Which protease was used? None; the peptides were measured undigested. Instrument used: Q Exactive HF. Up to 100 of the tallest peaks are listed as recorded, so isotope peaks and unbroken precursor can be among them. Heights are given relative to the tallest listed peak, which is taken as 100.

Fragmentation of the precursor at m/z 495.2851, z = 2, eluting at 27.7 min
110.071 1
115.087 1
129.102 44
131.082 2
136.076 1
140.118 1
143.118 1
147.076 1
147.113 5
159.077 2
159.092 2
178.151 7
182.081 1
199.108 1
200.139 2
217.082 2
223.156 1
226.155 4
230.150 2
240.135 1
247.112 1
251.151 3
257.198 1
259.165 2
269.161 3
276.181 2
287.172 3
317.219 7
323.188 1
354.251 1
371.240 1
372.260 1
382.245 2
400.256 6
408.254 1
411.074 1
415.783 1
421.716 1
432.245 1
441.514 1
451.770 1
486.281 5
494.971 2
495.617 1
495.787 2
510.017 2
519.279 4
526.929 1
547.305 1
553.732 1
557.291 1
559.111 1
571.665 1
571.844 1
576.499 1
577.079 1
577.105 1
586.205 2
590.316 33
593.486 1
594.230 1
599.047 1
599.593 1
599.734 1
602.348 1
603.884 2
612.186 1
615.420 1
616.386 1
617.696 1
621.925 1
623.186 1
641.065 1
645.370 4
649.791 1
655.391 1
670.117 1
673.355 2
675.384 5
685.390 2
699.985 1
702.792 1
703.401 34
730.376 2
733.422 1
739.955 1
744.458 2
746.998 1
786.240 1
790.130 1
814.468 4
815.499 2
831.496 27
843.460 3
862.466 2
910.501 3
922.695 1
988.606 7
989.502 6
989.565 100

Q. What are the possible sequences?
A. GTKIASDGLK - confident, 99%

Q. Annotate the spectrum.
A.
989.565,parent+
129.102,y1-H2O+
703.401,y7+
590.316,y6+
831.496,y8+
317.219,y3+
400.256,b4+
147.113,y1+
486.281,parent-H2O++
519.279,y5+
814.468,y8-NH3+
287.172,b3+
843.460,b9+
269.161,b3-H2O+
673.355,b7+
730.376,b8+
382.245,b4-H2O+
685.390,y7-H2O+
159.077,b2+
131.082,a2+
432.245,y4+
372.260,a4+

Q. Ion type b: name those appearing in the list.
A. b2, b3, b4, b7, b8 and b9.

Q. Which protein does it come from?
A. Small ribosomal subunit protein eS1 (RPS3A, P61247), residues 54 to 63.

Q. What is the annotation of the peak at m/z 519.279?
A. m/z 519.279 corresponds to y5+, i.e. the last 5 residues (SDGLK), charge 1+.